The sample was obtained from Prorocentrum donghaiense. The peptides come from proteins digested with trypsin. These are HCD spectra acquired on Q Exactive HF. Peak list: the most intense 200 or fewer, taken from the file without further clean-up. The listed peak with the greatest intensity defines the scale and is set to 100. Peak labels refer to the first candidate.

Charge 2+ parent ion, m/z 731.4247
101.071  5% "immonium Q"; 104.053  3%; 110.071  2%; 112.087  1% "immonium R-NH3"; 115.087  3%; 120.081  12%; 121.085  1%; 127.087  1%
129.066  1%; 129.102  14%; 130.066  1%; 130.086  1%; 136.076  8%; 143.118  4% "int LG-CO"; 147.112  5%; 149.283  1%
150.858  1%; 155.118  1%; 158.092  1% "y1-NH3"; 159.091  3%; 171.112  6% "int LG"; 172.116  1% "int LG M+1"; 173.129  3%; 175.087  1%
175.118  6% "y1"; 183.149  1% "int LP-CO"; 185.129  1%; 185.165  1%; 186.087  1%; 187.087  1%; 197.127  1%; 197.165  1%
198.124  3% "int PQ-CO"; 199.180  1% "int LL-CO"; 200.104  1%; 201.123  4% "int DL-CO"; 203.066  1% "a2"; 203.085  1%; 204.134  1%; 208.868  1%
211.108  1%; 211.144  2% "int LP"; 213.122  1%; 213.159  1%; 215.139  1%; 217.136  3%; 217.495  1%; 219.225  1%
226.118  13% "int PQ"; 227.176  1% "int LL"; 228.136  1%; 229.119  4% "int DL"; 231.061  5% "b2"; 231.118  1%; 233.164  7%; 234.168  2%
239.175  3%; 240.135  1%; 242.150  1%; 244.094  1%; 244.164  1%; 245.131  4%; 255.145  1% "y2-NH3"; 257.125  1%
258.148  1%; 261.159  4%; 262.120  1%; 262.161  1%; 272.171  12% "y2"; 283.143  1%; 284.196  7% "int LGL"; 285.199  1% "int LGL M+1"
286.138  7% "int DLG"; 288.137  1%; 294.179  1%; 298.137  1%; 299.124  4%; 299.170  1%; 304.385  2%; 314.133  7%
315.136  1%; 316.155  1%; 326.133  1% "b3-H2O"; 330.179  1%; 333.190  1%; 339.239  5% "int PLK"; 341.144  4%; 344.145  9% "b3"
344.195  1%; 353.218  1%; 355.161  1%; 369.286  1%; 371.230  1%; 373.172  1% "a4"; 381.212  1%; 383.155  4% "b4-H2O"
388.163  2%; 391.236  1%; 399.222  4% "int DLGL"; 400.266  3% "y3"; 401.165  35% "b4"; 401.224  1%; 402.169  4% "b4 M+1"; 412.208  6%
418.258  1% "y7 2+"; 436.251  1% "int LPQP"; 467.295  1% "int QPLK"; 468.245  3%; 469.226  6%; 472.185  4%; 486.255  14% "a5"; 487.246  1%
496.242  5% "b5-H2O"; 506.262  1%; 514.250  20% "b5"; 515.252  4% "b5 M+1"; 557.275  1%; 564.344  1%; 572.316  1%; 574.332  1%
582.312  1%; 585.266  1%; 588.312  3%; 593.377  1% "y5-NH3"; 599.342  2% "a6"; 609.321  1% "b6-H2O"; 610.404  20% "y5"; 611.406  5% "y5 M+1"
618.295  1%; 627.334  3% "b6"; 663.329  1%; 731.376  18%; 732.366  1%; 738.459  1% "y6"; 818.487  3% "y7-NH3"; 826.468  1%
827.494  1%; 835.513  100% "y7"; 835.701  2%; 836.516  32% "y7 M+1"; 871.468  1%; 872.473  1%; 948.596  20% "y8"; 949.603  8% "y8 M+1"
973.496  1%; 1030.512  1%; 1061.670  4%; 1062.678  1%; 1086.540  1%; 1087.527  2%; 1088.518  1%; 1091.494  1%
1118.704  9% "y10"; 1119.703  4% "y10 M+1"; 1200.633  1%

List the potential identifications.
DDLGLLPQPLKPR
P(correct): 0.99

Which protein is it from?
DUF6815 domain-containing protein (PCOR1329_LOCUS55103, A0ABN9V6D5, Prorocentrum cordatum), residues 134 to 146.

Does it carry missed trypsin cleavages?
It has none.

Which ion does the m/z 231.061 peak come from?
m/z 231.061: b2, the first 2 residues (DD), charge 1+.